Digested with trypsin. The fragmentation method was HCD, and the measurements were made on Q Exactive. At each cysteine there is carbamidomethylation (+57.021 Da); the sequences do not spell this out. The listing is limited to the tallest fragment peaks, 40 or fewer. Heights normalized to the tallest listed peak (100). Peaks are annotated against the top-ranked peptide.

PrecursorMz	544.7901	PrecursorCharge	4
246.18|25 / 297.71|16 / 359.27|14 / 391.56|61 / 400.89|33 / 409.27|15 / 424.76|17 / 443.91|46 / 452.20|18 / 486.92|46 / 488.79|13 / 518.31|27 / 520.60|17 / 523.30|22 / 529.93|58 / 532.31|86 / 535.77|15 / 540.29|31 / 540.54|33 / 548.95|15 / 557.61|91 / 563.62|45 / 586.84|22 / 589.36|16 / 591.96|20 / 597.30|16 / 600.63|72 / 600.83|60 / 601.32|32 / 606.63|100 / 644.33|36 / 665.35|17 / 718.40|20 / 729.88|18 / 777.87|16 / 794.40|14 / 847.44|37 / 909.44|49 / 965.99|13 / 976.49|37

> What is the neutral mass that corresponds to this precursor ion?
That works out to 2175.131 Da: (m/z − 1.00728) × 4.

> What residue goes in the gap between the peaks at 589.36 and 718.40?
The gap is 129.04, which matches glutamate (E), residue mass 129.04.

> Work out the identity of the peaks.
246.18 -> y2 +VK, 359.27 -> y3 +L, 589.36 -> y5 +TE, 718.40 -> y6 +E, 847.44 -> y7 +E, 976.49 -> y8 +E, 777.87 -> y14^2+, 424.76 -> b7^2+, 488.79 -> b9^2+ +AG, 532.31 -> b10^2+ +S, 600.83 -> b11^2+ +H, 400.89 -> b11^3+, 665.35 -> b12^2+ +E, 443.91 -> b12^3+, 729.88 -> b13^2+ +E, 486.92 -> b13^3+, 794.40 -> b14^2+ +E, 529.93 -> b14^3+, 563.62 -> b15^3+ +T, 909.44 -> b16^2+ +E, 606.63 -> b16^3+, 965.99 -> b17^2+ +L, 644.33 -> b17^3+, 409.27 -> b3-NH3, 523.30 -> b10-H2O^2+, 540.29 -> p-H2O^4+, 540.54 -> p-NH3^4+

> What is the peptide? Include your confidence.
RRLPVPEAGSHEEETELVK (prob. 0.99)

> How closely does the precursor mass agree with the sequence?
That is an error of +1.3 ppm, since the calculated m/z is 544.7894.

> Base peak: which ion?
The identity of the m/z 606.63 peak is b16^3+: the first 16 residues (RRLPVPEAGSHEEETE), charge 3+.

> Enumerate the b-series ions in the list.
b7, b9, b10, b11, b12, b13, b14, b15, b16 and b17.

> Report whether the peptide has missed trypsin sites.
After R1 and R2; 2 in total.